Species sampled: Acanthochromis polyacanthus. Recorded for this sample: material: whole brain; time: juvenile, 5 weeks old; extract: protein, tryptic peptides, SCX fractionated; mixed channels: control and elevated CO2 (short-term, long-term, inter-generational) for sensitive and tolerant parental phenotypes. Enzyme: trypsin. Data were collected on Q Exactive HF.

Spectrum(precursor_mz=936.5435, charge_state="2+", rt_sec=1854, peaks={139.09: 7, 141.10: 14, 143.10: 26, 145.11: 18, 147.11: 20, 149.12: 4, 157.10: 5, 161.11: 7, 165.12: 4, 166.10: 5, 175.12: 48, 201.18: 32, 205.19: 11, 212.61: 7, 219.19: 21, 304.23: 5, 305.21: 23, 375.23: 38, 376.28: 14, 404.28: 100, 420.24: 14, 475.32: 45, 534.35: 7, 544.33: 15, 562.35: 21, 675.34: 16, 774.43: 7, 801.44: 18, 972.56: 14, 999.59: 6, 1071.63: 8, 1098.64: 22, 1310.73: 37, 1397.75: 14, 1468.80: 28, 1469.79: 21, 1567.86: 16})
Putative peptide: [+304.2054]-VASPDVVVPTLDTVR - very strong
Modified residues: an iTRAQ 8-plex tag on the N-terminus
Molecular formula: C76[13C]7H142N21[15N]O26
Cleavages seen: 9 of 14
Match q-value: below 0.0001
Source protein: Cytoplasmic dynein 1 heavy chain 1 (A0A3Q1GM75)
Organism: Acanthochromis polyacanthus
Order not shown by the fragments: P4-D5, P9-D12, T13-V14
Peak identities:
  175.12 y1
  305.21 whole tag
  375.23 y3
  376.28 a1
  404.28 b1
  475.32 b2
  534.35 a3
  544.33 b3-H2O
  562.35 b3
  774.43 b5
  801.44 y7
  972.56 b7
  999.59 y9
  1071.63 b8
  1098.64 y10
  1310.73 y12
  1397.75 y13
  1468.80 y14